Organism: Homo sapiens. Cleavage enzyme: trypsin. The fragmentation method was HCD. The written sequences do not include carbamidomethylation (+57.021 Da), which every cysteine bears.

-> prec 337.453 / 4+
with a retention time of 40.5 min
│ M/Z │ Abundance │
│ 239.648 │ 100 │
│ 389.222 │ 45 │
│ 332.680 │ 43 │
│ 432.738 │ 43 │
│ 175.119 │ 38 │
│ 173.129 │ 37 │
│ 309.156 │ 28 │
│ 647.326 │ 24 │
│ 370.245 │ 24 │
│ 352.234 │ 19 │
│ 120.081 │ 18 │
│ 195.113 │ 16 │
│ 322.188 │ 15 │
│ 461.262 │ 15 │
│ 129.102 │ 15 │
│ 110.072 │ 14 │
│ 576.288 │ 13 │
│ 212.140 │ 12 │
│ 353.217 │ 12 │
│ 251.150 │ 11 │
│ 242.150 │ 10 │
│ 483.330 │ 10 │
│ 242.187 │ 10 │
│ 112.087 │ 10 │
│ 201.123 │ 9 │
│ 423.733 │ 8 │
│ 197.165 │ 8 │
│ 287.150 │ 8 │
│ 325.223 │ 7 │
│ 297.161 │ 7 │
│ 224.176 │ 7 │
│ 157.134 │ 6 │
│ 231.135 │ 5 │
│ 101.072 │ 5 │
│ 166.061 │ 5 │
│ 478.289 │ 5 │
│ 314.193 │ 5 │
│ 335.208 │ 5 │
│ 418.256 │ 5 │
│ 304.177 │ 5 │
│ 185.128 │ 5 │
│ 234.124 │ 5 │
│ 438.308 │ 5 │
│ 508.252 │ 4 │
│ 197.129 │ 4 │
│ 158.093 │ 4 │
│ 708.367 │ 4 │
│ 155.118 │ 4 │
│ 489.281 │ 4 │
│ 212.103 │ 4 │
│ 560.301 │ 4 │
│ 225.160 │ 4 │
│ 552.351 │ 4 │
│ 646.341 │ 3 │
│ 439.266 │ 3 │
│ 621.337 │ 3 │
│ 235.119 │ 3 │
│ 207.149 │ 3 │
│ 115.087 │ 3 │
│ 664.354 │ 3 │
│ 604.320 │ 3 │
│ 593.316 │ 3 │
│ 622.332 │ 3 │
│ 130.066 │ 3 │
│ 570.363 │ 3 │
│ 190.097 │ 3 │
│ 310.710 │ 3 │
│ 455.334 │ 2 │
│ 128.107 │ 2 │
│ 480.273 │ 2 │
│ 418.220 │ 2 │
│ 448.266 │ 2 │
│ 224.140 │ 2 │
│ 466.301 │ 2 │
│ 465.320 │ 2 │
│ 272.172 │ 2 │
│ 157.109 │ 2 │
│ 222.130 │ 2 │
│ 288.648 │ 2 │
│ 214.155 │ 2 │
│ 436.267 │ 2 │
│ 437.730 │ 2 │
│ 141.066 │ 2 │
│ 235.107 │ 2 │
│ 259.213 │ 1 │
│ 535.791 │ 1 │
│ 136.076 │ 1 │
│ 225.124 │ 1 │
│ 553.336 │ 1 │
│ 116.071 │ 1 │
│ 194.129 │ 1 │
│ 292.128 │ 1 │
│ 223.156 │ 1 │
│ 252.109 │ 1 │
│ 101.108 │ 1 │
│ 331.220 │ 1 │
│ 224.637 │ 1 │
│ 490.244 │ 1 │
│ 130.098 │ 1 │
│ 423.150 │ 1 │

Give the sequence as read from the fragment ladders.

The precursor is at m/z 337.453, its charge is 4+, and its neutral mass is 1345.783 Da.

y series, read from the C-terminus, beginning at water plus a proton (19.018):
y1 175.119: +156.101 = R
y2 331.220: +156.101 = R
y3 478.289: +147.069 = F
y4 593.316: +115.027 = D
y5 664.354: +71.038 = A
Between the last y ion and the whole peptide (MH+): 682.44 = a gap that this step does not resolve

From the N-terminus, the b series, with one proton (1.007) as its origin:
b2 242.187: +241.180 = a gap that fits K + L/I (order open)
b3 370.245: +128.058 = Q
b4 483.330: +113.085 = L/I
b5 570.363: +87.033 = S

Between the cleavages of b 570.363 and y 664.354, by the precursor mass: 113.08 = L/I

Result: <gap 241.180>QLSLADFRR, incomplete where a mass is shown. Each L may be isoleucine.

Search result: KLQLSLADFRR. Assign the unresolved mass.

KL weighs 241.179, for the gap of 241.180.
Whole peptide: calculated 1345.783 Da, measured 1345.783.

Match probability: 0.99
Peaks accounted for:
101.072  immonium Q
101.108  a1
112.087  immonium R-17
120.081  immonium F
157.109  y1-18
157.134  int(LA-28)
158.093  y1-17
173.129  int(LS-28)
175.119  y1
185.128  int(LA)
201.123  int(LS)
214.155  int(LQ-28)
224.176  b2-18
225.160  b2-17
231.135  y3-17(2+)
239.648  y3(2+)
242.150  int(LQ)
242.187  b2
288.648  y4-17(2+)
297.161  y4(2+)
304.177  int(FR)
314.193  y2-17
331.220  y2
332.680  y5(2+)
352.234  b3-18
353.217  b3-17
370.245  b3
389.222  y6(2+)
423.733  y7-18(2+)
432.738  y7(2+)
455.334  a4
461.262  y3-17
465.320  b4-18
466.301  b4-17
478.289  y3
480.273  y8-18(2+)
483.330  b4
489.281  y8(2+)
490.244  int(ADFR)
552.351  b5-18
553.336  b5-17
570.363  b5
576.288  y4-17
593.316  y4
646.341  y5-18
647.326  y5-17
664.354  y5